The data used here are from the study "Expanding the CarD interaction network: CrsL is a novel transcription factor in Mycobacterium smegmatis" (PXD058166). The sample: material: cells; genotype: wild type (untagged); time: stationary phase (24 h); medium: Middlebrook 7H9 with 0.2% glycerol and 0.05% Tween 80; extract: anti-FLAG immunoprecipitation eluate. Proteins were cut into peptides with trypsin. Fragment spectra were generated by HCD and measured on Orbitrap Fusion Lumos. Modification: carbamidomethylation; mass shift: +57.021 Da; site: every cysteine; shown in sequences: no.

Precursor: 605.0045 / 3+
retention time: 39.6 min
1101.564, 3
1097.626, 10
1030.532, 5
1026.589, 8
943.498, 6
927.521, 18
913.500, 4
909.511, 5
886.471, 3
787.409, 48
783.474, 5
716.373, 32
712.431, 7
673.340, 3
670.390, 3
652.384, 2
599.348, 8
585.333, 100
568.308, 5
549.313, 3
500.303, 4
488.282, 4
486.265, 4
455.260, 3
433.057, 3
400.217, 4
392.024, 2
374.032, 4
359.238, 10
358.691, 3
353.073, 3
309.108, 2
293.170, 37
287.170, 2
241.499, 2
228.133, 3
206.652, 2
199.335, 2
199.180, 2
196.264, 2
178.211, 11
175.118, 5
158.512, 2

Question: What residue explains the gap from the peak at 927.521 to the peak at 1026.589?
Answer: Gap of 99.068 observed, consistent with residue mass 99.068 for valine (V).

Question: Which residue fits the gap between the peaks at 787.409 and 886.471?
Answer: The observed gap, 99.062, agrees with the residue mass of valine (V), 99.068.

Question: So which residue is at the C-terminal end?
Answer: R, arginine.

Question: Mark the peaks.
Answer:
ion	m/z
y1	175.118
y3	359.238
y4	488.282
y5	585.333
y5^2	293.170
y6	716.373
y6^2	358.691
y7	787.409
y8	886.471
y9	943.498
y10	1030.532
y11	1101.564
b3	287.170
b5	486.265
b6	599.348
b7	712.431
b8	783.474
b10	927.521
b11	1026.589
b12	1097.626
b12^2	549.313
y5-17	568.308
b10-18	909.511
b10-18^2	455.260
GVA internal	228.133
SAQI internal	400.217

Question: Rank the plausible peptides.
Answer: AKSAQILASGVAMPEALR (99%)

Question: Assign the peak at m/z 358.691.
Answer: The peak at m/z 358.691 is y6^2: the last 6 residues (MPEALR), charge 2+.